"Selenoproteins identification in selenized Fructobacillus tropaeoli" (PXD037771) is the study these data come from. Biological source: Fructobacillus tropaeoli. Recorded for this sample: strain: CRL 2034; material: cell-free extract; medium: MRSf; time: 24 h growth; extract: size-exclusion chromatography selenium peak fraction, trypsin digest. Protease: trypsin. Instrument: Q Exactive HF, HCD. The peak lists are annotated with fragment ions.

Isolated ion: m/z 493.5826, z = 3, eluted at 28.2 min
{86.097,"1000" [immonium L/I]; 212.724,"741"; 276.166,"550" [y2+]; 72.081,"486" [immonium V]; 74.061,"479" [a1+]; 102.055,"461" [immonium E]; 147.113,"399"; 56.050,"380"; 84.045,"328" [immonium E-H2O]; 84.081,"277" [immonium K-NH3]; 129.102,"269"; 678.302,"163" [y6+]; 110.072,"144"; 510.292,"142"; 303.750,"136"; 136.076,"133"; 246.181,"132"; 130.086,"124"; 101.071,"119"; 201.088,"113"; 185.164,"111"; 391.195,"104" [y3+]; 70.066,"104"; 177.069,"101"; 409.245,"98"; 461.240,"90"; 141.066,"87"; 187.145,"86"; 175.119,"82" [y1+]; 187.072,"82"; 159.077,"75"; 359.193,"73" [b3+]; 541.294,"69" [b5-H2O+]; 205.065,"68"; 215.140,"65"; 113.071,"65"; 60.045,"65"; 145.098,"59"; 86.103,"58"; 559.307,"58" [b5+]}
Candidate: TKEVTIEGETDTR (0.99)
PTMs: none | Molecular formula: C60H103N17O26 | Mass error: -0.0 ppm | Explained intensity: 51% | Bond coverage: 6 of 12 | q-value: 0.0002 | Source protein: DNA-directed RNA polymerase subunit beta' (rpoC, A0A3F3H2A3) | Observed mass: 1477.726 Da | Order not fixed by the main ion series: T1-E3, V4-T5, I6-E7, G8-T10